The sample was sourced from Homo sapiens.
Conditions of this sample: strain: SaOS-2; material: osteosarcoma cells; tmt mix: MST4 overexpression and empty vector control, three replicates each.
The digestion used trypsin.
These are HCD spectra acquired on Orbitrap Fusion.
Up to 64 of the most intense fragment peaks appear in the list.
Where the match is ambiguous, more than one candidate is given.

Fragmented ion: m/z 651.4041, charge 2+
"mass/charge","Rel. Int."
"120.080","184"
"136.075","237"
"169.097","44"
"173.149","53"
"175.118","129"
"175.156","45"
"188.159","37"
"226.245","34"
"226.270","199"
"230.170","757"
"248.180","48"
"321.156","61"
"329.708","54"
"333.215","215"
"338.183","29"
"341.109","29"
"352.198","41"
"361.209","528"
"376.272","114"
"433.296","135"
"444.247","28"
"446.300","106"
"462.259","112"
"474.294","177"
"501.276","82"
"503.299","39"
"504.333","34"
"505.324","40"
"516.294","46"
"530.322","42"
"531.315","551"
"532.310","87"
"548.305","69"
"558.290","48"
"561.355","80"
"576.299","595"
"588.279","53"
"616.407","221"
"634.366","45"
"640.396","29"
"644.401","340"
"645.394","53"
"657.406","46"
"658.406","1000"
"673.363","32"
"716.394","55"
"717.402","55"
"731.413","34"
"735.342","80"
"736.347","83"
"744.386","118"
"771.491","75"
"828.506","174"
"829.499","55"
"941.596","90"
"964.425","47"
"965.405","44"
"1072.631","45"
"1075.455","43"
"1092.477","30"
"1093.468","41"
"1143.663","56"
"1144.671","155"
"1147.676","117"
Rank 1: (tmt)-MIGLPGAGK(tmt)
Estimated confidence: 99%
Lower-ranked matches: none close
Mods: a TMT 6/10/11-plex tag on the N-terminus and a TMT 6/10/11-plex tag on K9; Mass error: -0.5 ppm; Explained intensity: 56%; Bond coverage: 8 of 8; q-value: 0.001; From protein: Heterogeneous nuclear ribonucleoprotein U (HNRNPU, Q00839); Location: 502-510; Neutral mass: 1300.794 Da; Termini: one end was not made by the enzyme; Order not shown by the fragments: none
Peak annotations: whole tag (230.170); y(5)++ (329.708); a(1) (333.215); b(1) (361.209); y(1) (376.272); y(2) (433.296); a(2) (446.300); b(2) (474.294); y(3) (504.333); b(3) (531.315); y(4) (561.355); a(4) (616.407); b(4) (644.401); y(5) (658.406); y(6) (771.491); y(7) (828.506); y(8) (941.596)